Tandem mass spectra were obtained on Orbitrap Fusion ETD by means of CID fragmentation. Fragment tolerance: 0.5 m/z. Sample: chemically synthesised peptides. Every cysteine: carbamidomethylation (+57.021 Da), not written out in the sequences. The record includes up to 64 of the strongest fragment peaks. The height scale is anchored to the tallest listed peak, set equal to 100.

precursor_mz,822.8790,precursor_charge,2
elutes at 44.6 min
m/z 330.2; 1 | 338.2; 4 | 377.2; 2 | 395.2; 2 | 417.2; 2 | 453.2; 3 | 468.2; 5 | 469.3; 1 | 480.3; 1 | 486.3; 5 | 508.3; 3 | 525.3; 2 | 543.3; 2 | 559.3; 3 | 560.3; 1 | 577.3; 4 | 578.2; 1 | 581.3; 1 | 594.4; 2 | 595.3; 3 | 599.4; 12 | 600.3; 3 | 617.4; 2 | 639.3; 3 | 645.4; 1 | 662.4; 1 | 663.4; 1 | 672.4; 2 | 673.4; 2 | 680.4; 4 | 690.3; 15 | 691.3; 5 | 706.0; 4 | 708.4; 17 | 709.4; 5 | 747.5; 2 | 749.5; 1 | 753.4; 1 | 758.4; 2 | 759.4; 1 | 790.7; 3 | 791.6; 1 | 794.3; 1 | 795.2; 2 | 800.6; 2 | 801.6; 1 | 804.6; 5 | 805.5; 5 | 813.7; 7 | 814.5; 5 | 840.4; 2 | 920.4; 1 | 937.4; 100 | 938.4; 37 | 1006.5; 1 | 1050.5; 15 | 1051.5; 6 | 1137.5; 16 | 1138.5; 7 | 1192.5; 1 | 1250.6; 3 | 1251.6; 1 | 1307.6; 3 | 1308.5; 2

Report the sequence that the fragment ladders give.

A precursor at m/z 822.8790 with charge 2+ means a neutral mass of 1643.743 Da.

Here is the y series, read from the C-terminus and starting from water plus a proton (19.018):
y2 338.2: +319.2 = possibly R + Y (order not shown)
y3 453.2: +115.0 = D
y4 639.3: +186.1 = W
y5 753.4: +114.1 = N
y6 840.4: +87.0 = S
y7 937.4: +97.0 = P
y8 1050.5: +113.1 = L/I
y9 1137.5: +87.0 = S
y10 1250.6: +113.1 = L/I
MH+ minus the last y ion: 394.2 = a stretch that the mass alone does not identify

With a proton (1.007) as the starting point, the b ladder from the N-terminus reads:
b? 508.3: +507.3 = a stretch that the mass alone does not identify
b? 595.3: +87.0 = S
b? 708.4: +113.1 = L/I
b? 805.5: +97.1 = P
b? 1006.5: +201.0 = possibly N + S (order not shown)
b? 1192.5: +186.0 = W
b? 1307.6: +115.1 = D
From the final b ion to the whole peptide (MH+ minus water): 319.1 = possibly R + Y (order not shown)

So far the sequence reads [394.2 Da]LSLPSNWD[319.2 Da], with masses in place of the unread parts. L = Leu or Ile.

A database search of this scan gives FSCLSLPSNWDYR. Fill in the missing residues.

FSC(cam) weighs 394.131, for the gap of 394.2.
YR weighs 319.164, for the gap of 319.2.
The whole peptide comes to 1643.740 Da, against 1643.743 measured.

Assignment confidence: confident
Fragment annotation: 937.4 y7 | 938.4 y7 isotope | 708.4 b6 | 1137.5 y9 | 690.3 b6-H2O | 1050.5 y8 | 1138.5 y9 isotope | 1051.5 y8 isotope | 709.4 b6 isotope | 805.5 b7 | 577.3 b5-H2O | 706.0 y11 2+ | 338.2 y2 | 680.4 a6 | 595.3 b5 | 1250.6 y10 | 1307.6 b11 | 639.3 y4 | 508.3 b4 | 453.2 y3 | 840.4 y6 | 1308.5 b11 isotope | 753.4 y5 | 1251.6 y10 isotope | 578.2 b5-H2O isotope | 1006.5 b9 | 1192.5 b10